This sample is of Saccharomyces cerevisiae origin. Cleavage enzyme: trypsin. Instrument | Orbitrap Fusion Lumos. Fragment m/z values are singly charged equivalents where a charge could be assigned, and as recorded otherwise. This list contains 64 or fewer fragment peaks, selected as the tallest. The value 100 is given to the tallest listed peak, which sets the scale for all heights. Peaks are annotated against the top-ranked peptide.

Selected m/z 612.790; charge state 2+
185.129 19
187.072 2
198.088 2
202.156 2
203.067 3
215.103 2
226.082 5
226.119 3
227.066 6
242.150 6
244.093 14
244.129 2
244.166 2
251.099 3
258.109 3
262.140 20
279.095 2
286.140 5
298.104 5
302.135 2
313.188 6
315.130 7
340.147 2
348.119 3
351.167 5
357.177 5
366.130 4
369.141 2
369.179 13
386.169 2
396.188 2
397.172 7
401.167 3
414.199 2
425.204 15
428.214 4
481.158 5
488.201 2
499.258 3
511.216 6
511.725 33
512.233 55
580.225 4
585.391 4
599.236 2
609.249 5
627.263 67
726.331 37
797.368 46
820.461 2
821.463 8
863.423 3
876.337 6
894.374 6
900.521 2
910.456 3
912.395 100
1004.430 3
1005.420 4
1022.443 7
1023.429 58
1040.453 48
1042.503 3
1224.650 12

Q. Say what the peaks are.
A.
mz,ion
262.140,y2
425.204,y3
512.233,y4
627.263,y5
726.331,y6
797.368,y7
912.395,y8
1040.453,y9
185.129,b2
313.188,b3
428.214,b4
244.129,y2-H2O
609.249,y5-H2O
1022.443,y9-H2O
1023.429,y9-NH3
511.725,y9-H2O(2+)
187.072,internal DA
203.067,internal DS
215.103,internal VD
242.150,internal LQ
244.093,internal QD
286.140,internal DAV
302.135,internal VDS
315.130,internal QDA
348.119,internal DSY-H2O
357.177,internal LQD
366.130,internal DSY
401.167,internal DAVD
414.199,internal QDAV
481.158,internal DSYD

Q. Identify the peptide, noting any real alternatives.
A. ALQDAVDSYDK
Match confidence: confident, 99%

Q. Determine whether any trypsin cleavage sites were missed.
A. No site was missed.